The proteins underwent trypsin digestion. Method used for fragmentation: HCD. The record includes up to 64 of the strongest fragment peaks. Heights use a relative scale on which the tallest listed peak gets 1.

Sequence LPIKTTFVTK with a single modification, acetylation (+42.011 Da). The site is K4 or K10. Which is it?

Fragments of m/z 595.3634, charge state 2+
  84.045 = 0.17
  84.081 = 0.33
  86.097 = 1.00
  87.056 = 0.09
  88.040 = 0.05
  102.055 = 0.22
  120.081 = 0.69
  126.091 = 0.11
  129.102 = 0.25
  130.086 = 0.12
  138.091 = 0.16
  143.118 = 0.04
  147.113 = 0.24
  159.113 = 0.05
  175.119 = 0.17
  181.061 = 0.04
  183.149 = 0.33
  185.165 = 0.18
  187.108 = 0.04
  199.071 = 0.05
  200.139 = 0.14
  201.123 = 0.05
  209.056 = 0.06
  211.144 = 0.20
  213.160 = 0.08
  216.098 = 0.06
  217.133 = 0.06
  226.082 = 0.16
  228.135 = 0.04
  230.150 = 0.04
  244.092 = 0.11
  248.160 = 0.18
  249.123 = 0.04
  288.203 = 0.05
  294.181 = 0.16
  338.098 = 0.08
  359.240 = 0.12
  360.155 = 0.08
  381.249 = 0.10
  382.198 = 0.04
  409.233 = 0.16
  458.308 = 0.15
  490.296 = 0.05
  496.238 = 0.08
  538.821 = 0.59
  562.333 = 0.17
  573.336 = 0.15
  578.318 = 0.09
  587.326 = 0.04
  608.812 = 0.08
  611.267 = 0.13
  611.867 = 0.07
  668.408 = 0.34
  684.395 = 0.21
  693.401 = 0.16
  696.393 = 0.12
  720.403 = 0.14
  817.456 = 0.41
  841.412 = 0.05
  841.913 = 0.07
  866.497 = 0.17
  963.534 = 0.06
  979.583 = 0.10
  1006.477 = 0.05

Evidence: y1 at 147.113, y2 at 248.160 and y6 at 696.393. Fits K4. Does not fit K10. The modification is located at K4, i.e. LPIK[+42.0106]TTFVTK.

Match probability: 90%
Interpreted peaks: 86.097 = imm L/I; 120.081 = imm F; 538.821 = y9++; 84.081 = imm K-NH3; 183.149 = a2; 129.102 = y1-H2O; 147.113 = y1; 211.144 = b2; 248.160 = y2; 866.497 = y7; 696.393 = y6; 130.086 = y1-NH3; 126.091 = imm K(ac)-NH3; 381.249 = int(PIK[+42.0106]); 979.583 = y8; 578.318 = y5-NH3; 490.296 = y8++; 230.150 = y2-H2O; 143.118 = imm K(ac)